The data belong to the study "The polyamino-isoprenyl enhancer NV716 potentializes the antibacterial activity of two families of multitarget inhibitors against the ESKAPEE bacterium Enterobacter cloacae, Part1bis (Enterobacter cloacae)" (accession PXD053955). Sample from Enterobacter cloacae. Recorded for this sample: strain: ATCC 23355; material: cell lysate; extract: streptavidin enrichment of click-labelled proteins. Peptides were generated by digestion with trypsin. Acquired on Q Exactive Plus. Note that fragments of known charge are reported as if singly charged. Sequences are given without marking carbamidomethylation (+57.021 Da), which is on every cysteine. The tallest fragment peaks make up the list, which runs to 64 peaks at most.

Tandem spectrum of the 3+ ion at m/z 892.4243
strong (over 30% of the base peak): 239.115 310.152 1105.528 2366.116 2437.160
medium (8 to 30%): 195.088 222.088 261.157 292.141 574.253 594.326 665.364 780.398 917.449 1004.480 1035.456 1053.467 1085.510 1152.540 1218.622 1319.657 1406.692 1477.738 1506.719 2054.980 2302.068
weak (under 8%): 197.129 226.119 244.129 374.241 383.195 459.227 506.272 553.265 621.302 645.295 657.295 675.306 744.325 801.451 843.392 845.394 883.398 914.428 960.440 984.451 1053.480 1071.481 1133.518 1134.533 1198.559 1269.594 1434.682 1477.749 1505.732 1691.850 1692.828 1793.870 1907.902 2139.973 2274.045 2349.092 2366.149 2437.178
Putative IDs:
- THAPVDFDTSVAS[Formyl]TITSHDAGYINK (confidence 65%)
- THAPVDFDTSVAST[Formyl]ITSHDAGYINK (confidence 5%)
Positional isomers that this scan does not fully resolve.
What each peak is, taking the likeliest candidate: 261.157 -> y2, 374.241 -> y3, 594.326 -> y5, 665.364 -> y6, 780.398 -> y7, 917.449 -> y8, 459.227 -> y8^2+, 1004.480 -> y9, 1105.528 -> y10, 553.265 -> y10^2+, 1218.622 -> y11, 1319.657 -> y12, 1434.682 -> y13, 1505.732 -> y14, 1691.850 -> y16, 1907.902 -> y18, 2054.980 -> y19, 1085.510 -> y20^2+, 2366.116 -> y22, 2437.160 -> y23, 239.115 -> b2, 310.152 -> b3, 506.272 -> b5, 621.302 -> b6, 883.398 -> b8, 984.451 -> b9, 1071.481 -> b10, 2302.068 -> b22, 244.129 -> y2-17, 2349.092 -> y22-17, 292.141 -> b3-18, 1053.467 -> b10-18, 1152.540 -> b11-18, 2274.045 -> a22, 197.129 -> internal-PV, 383.195 -> internal-APVD, 574.253 -> internal-PVDFD